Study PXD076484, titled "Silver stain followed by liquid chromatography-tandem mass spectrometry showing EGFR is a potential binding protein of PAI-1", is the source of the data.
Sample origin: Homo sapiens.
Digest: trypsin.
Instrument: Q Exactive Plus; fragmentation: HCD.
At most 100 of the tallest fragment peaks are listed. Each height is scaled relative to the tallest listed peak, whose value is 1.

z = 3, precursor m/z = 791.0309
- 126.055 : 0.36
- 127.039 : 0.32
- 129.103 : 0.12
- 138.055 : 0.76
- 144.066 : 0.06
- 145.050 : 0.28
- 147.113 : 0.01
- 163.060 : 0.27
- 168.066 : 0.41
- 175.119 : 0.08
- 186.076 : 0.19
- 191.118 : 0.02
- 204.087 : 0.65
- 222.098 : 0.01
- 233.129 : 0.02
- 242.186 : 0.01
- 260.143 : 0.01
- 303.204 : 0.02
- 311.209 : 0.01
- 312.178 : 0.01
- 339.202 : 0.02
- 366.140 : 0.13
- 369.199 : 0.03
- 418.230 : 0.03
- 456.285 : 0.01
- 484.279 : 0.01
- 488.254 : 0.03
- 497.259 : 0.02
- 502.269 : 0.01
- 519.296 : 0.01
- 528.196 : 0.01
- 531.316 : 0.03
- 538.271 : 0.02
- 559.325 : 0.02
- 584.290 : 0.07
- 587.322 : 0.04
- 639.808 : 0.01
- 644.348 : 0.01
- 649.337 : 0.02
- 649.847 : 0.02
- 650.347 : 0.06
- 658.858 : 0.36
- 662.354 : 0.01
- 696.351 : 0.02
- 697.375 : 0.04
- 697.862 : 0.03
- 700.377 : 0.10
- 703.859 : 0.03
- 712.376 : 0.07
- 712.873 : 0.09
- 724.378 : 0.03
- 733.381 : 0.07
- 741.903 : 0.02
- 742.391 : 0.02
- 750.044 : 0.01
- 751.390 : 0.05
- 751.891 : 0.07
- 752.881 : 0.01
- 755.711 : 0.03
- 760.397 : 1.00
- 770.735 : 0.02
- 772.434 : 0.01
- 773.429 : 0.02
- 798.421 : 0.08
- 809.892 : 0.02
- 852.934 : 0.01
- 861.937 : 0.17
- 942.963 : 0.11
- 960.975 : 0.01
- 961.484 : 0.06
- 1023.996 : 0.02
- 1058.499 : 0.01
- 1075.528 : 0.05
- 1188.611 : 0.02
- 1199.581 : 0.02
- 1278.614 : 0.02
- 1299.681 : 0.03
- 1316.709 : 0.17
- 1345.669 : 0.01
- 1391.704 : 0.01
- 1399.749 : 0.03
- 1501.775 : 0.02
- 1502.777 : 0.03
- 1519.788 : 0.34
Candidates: {"KLN[Glycan:HexNAc2Hex4]YTLSQGHR": "90%"}
PTMs: an N-glycan of composition HexNAc2Hex4 on N3
Monoisotopic mass: 2370.0697 Da
Protein's organism: Homo sapiens
Observed mass: 2370.071 Da
Order not shown by the fragments: none
Interpreted peaks:
- 138.055: ox HexNAc fragment
- 144.066: ox HexNAc fragment
- 168.066: ox HexNAc-2H2O
- 175.119: y1
- 186.076: ox HexNAc-H2O
- 204.087: ox HexNAc
- 242.186: b2
- 312.178: y2
- 339.202: b3-17
- 366.140: ox HexHexNAc
- 369.199: y3
- 497.259: y4
- 502.269: b4-17
- 519.296: b4
- 528.196: ox Hex2HexNAc
- 538.271: y9^2+
- 584.290: y5
- 658.858: Y0^2+
- 697.375: y6
- 760.397: Y1^2+
- 798.421: y7
- 861.937: Y2^2+
- 942.963: Y3^2+
- 961.484: y8
- 1023.996: Y4^2+
- 1058.499: y9-17
- 1075.528: y9
- 1188.611: y10
- 1316.709: Y0
- 1519.788: Y1